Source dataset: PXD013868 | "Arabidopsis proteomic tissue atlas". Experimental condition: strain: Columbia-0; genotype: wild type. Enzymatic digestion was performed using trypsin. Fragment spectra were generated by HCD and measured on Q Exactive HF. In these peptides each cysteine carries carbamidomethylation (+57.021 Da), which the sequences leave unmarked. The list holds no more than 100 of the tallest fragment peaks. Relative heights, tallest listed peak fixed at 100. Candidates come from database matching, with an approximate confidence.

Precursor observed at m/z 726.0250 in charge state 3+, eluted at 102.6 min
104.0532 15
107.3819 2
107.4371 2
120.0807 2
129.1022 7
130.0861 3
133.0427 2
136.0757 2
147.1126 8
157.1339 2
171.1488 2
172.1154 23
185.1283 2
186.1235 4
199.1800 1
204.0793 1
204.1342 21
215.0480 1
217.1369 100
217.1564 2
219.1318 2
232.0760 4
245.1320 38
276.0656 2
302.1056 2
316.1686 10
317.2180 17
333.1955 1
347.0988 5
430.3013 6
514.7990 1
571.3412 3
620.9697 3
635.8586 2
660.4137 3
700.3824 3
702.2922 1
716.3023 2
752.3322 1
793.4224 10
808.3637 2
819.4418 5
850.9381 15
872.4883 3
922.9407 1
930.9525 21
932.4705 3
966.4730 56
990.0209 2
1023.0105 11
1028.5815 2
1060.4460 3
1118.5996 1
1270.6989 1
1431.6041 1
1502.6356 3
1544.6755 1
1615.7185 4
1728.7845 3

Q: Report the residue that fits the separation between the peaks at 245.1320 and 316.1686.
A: It works out to 71.0366, which fits alanine (A) (residue mass 71.0371).

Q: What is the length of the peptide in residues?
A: A total of 18 residues.

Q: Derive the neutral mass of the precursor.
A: It is 2175.053 Da, since (m/z − 1.00728) × 3 gives that value.

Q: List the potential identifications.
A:
1. MLACDWEEIRPDMVILGK [99%]

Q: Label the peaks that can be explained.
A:
217.1369  a2
966.4730  y16 2+
245.1320  b2
930.9525  y15 2+
204.1342  y2
317.2180  y3
104.0532  M immonium
850.9381  y14 2+
1023.0105  y17 2+
316.1686  b3
793.4224  y13 2+
147.1126  y1
129.1022  y1-H2O
430.3013  y4
347.0988  internal-ACD
232.0760  internal-AC
186.1235  y2-H2O
700.3824  y12 2+
130.0861  y1-NH3
571.3412  y10 2+
620.9697  y15 3+
872.4883  y8
660.4137  y6
185.1283  internal-LA
635.8586  y11 2+
276.0656  internal-CD
157.1339  internal-LA-CO
133.0427  C(cam) immonium
1028.5815  y9
514.7990  y9 2+
204.0793  internal-AC-CO